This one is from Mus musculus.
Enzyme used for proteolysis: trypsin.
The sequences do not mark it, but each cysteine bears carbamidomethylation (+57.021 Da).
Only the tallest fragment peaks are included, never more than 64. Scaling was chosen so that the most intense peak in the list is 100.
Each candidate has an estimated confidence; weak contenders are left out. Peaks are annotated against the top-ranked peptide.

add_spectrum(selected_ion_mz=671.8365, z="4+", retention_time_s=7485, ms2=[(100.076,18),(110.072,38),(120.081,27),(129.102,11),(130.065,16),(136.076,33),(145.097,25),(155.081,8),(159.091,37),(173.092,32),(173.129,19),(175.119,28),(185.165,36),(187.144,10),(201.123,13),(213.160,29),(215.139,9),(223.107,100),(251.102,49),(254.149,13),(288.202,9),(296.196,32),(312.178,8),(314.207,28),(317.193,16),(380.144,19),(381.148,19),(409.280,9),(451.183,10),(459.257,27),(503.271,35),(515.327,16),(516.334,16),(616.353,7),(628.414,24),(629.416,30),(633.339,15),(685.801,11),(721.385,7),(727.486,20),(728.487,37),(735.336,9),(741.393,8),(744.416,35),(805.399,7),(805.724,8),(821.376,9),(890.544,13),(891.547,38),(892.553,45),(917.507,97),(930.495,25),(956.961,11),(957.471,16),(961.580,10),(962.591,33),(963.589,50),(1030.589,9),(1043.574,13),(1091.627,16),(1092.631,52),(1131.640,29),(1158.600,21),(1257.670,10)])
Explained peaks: 175.12 -> y1, 317.19 -> y3, 503.27 -> y4, 616.35 -> y5, 744.42 -> y7, 930.50 -> y8, 1043.57 -> y9, 1158.60 -> y10, 1257.67 -> y11, 741.39 -> y13^2, 956.96 -> y18^2, 173.09 -> b2, 821.38 -> b16^2, 155.08 -> b2-H2O, 254.15 -> b3-H2O, 145.10 -> a2, 110.07 -> imm. H, 136.08 -> imm. Y, 159.09 -> imm. W
Matches:
1. ATVTVYHSTAGN(deam)SHVDLWAGLWAAR (fairly high, 90%)
Modifications: deamidation on N12 | Calculated monoisotopic mass: 2683.3143 Da | Neutral mass: 2683.317 Da | Order not shown by the fragments: A1-T2, V3-H7, S8-N12, S13-H14, A19-G20